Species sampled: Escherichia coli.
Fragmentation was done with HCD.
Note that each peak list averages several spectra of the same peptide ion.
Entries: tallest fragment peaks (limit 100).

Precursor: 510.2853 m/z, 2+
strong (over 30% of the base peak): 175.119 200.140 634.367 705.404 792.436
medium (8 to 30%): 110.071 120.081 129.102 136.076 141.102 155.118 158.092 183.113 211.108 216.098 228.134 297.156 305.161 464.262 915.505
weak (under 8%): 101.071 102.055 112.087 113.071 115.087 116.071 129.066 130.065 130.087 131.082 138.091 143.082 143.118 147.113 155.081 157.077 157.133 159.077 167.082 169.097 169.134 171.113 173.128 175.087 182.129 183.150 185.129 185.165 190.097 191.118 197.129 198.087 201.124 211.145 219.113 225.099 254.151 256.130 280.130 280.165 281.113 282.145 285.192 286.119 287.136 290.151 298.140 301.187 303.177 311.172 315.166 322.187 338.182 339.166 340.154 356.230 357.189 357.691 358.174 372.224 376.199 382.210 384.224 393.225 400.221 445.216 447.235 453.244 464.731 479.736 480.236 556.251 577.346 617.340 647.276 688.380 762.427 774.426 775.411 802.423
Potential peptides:
1) NLSAGIAAFR: very high, 99%
Chemical formula: C45H74N14O13; Theoretical neutral mass: 1018.5560 Da; Intensity explained: 71%; Bonds covered: 8 of 9; Protein: sn-glycerol-3-phosphate-binding periplasmic protein UgpB (ugpB, P0AG80)
Ion assignments: 175.119 is y1; 322.187 is y2; 393.225 is y3; 464.262 is y4; 577.346 is y5; 634.367 is y6; 705.404 is y7; 792.436 is y8; 228.134 is b2; 315.166 is b3; 158.092 is y1-NH3; 305.161 is y2-NH3; 376.199 is y3-NH3; 447.235 is y4-NH3; 617.340 is y6-NH3; 688.380 is y7-NH3; 774.426 is y8-H2O; 775.411 is y8-NH3; 211.108 is b2-NH3; 297.156 is b3-H2O; 298.140 is b3-NH3; 200.140 is a2; 101.071 is internal-AG-CO; 115.087 is internal-AA-CO; 129.066 is internal-AG; 131.082 is internal-SA-CO; 143.082 is internal-AA; 143.118 is internal-GI-CO; 157.133 is internal-IA-CO; 159.077 is internal-SA; 171.113 is internal-GI; 173.128 is internal-LS-CO; 183.113 is internal-LS-H2O; 185.129 is internal-IA; 191.118 is internal-AF-CO; 198.087 is internal-SAG-H2O; 201.124 is internal-LS; 216.098 is internal-SAG; 219.113 is internal-AF; 290.151 is internal-AAF; 112.087 is imm. R-NH3; 120.081 is imm. F